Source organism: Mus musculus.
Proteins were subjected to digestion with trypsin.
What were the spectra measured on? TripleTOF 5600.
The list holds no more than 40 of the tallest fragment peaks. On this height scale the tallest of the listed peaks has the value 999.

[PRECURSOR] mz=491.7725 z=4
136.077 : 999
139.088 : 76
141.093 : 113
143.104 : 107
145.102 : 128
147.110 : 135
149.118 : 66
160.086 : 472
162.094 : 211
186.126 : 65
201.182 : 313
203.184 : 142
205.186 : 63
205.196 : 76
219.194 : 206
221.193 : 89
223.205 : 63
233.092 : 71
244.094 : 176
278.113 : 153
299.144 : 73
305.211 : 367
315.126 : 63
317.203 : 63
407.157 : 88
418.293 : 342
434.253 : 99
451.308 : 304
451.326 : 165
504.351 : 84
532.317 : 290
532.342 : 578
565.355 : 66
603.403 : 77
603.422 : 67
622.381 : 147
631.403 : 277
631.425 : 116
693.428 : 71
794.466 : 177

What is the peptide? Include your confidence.
  [+304.2054]-INVYYNEAAGNK[+304.2054], probability 0.99

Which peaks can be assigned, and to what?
{"136.08": "imm(Y)", "532.34": "b2", "305.21": "cleaved tag", "418.29": "b1", "631.40": "b3", "794.47": "b4", "244.09": "internal NE", "451.33": "y1", "278.11": "internal YN", "622.38": "y3", "407.16": "internal YNE", "504.35": "a2", "693.43": "y4", "603.42": "a3", "565.36": "y2", "315.13": "internal NEA"}

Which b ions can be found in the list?
b1, b2, b3 and b4.

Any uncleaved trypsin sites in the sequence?
Zero missed sites.